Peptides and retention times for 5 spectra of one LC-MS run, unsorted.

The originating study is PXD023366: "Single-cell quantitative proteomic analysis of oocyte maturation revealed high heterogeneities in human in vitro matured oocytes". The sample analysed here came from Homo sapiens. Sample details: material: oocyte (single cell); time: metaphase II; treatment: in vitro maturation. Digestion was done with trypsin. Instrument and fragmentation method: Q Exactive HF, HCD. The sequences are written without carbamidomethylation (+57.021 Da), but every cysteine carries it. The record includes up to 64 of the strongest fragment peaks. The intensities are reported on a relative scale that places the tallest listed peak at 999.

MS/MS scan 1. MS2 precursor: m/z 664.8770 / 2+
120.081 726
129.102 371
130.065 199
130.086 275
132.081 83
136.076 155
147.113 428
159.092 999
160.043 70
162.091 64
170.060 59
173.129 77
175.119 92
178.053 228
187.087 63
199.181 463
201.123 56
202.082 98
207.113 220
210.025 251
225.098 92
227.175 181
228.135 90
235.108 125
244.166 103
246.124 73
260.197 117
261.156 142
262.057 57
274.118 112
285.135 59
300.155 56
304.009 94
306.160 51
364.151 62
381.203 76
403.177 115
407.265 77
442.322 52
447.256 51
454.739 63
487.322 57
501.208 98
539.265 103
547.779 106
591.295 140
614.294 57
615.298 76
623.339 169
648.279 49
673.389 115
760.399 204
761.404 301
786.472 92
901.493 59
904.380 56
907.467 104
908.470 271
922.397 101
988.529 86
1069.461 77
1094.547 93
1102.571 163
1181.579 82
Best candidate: LLNSDLGELINK, 99%
What each peak is:
y1-H2O	129.10
y1-NH3	130.09
y1	147.11
a2	199.18
b2	227.18
y2	261.16
int. LGE	300.16
y4	487.32
y6	673.39
y7	786.47
y8	901.49
y9	988.53
y10	1102.57
RT (min): 50.4

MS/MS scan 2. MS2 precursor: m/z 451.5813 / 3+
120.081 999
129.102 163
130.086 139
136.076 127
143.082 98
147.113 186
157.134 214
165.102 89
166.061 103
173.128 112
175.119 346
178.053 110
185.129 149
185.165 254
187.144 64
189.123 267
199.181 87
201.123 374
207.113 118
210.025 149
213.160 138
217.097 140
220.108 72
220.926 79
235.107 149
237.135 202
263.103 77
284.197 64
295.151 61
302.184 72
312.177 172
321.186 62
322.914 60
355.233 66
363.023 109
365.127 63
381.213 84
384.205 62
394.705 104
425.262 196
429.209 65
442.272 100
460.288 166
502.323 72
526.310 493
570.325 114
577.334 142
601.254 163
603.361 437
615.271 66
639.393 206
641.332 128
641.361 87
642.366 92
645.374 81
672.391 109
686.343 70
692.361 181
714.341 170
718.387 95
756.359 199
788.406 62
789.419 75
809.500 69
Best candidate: VHFCGLLTLHR, 99%
What each peak is:
F immonium	120.08
y1	175.12
b2	237.14
int. GLL	284.20
y2-NH3	295.15
y2	312.18
int. FCG	365.13
b3	384.21
y3	425.26
y4	526.31
b5	601.25
y5	639.39
a6	686.34
b6	714.34
y7	809.50
RT (min): 26.8

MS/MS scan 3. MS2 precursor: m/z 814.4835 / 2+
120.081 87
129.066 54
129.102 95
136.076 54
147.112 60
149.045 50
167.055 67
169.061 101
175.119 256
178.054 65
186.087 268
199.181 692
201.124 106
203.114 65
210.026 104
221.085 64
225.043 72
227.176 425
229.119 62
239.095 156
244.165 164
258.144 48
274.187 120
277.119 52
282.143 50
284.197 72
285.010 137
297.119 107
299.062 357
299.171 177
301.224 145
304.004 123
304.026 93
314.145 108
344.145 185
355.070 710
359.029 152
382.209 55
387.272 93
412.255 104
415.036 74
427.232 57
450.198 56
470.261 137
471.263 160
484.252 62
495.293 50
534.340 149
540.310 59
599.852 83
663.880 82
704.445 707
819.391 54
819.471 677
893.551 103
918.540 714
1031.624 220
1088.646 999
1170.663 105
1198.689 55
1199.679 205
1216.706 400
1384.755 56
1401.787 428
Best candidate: LIGQQGLVDGLFLVR, 99%
What each peak is:
F immonium	120.08
y1	175.12
int. GQ	186.09
a2	199.18
b2	227.18
y2	274.19
b3	284.20
int. IGQ	299.17
int. GQQ	314.15
y3	387.27
b4	412.26
int. IGQQ	427.23
y4	534.34
b5	540.31
y11-H2O^2	599.85
y12-H2O^2	663.88
y6	704.45
y7	819.47
y8	918.54
y9	1031.62
y10	1088.65
y11-H2O	1198.69
y11-NH3	1199.68
y11	1216.71
y13-NH3	1384.76
y13	1401.79
RT (min): 76.2

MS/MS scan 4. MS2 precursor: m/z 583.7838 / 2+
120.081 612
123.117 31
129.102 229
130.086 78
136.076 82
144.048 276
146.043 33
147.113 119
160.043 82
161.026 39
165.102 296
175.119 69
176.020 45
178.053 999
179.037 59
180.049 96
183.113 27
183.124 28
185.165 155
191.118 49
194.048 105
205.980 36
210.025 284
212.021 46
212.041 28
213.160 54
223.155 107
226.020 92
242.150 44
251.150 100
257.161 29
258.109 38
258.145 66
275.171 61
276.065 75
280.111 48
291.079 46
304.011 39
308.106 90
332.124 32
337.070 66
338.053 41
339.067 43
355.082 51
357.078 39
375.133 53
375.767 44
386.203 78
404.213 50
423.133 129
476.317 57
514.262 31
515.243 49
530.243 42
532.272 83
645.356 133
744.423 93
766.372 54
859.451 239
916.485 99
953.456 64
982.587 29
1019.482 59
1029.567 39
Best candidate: FCDVLQEQK, 90%
What each peak is:
F immonium	120.08
y1-H2O	129.10
y1-NH3	130.09
y1	147.11
y2-H2O	257.16
y2-NH3	258.15
y2	275.17
a2	280.11
b2	308.11
int. CDV	375.13
y3-H2O	386.20
y3	404.21
b3	423.13
y4-H2O	514.26
y4-NH3	515.24
y4	532.27
y5	645.36
y6	744.42
y7	859.45
y8	1019.48
RT (min): 19.7

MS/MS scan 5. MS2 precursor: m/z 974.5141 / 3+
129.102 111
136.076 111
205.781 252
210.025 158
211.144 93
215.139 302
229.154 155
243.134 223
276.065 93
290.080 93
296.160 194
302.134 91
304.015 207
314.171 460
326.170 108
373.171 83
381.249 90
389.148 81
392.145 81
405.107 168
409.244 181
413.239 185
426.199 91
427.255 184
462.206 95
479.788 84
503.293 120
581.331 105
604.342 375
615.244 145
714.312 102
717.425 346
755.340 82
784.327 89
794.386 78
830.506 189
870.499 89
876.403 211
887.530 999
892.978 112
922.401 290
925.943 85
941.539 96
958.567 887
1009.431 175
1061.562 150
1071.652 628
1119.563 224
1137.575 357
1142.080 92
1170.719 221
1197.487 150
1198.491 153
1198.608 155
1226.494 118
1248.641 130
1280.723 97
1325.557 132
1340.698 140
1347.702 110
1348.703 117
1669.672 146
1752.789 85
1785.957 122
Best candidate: ELALVNCHLSPIDCEVLAGLLTNNKK, 99%
What each peak is:
y1-H2O	129.10
int. PI	211.14
a2	215.14
b2	243.13
int. DC	276.07
int. CE	290.08
b3-H2O	296.16
b3	314.17
int. PID	326.17
int. IDC	389.15
int. DCE	405.11
b4-H2O	409.24
int. EVLA	413.24
b4	427.26
y9^2	479.79
y4	503.29
y5	604.34
int. PIDCE	615.24
int. PIDCEV	714.31
y6	717.43
y7	830.51
y8-NH3	870.50
b15^2	876.40
y8	887.53
y16^2	892.98
b16^2	925.94
y9-NH3	941.54
y9	958.57
y19^2	1061.56
y10	1071.65
b10-H2O	1119.56
b10	1137.58
y11	1170.72
y21^2	1198.61
b12	1347.70
b12 M+1	1348.70
RT (min): 72.8